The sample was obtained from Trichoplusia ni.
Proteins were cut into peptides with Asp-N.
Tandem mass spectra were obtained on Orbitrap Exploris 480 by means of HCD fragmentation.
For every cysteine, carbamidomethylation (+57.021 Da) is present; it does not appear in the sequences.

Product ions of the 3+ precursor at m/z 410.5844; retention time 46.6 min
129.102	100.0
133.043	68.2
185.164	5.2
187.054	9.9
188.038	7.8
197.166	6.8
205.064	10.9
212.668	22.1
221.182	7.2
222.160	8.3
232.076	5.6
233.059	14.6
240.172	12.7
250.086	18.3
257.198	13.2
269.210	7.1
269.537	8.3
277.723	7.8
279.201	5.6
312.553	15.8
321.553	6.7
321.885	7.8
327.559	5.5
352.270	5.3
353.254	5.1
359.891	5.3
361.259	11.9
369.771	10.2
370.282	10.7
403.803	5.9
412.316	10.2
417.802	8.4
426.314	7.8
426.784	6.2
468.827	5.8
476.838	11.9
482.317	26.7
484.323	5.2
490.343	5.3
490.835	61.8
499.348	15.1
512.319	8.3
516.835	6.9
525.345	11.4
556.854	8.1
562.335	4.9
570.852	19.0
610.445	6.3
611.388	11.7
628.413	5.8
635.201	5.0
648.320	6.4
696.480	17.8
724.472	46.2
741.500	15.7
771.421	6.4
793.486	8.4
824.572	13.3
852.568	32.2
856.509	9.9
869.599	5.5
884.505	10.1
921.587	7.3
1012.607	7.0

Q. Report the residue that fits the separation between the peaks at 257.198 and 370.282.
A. The residue matching the gap of 113.084 is leucine or isoleucine (L/I), residue mass 113.084.

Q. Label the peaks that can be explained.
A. 250.086 -> y2 +CA, 648.320 -> y5 +RLE, 257.198 -> b2 +KK, 129.102 -> b2(2+), 370.282 -> b3 +I, 369.771 -> b6(2+) +VLR, 426.314 -> b7(2+) +L, 490.835 -> b8(2+) +E, 570.852 -> b9(2+) +C, 232.076 -> y2-H2O, 240.172 -> b2-NH3, 352.270 -> b3-H2O, 353.254 -> b3-NH3, 361.259 -> b6-NH3(2+), 417.802 -> b7-NH3(2+), 482.317 -> b8-NH3(2+), 562.335 -> b9-NH3(2+), 512.319 -> internal LRLE, 133.043 -> Imm-C(cam)

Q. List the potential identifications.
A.
1. KKIVLRLECA, 99%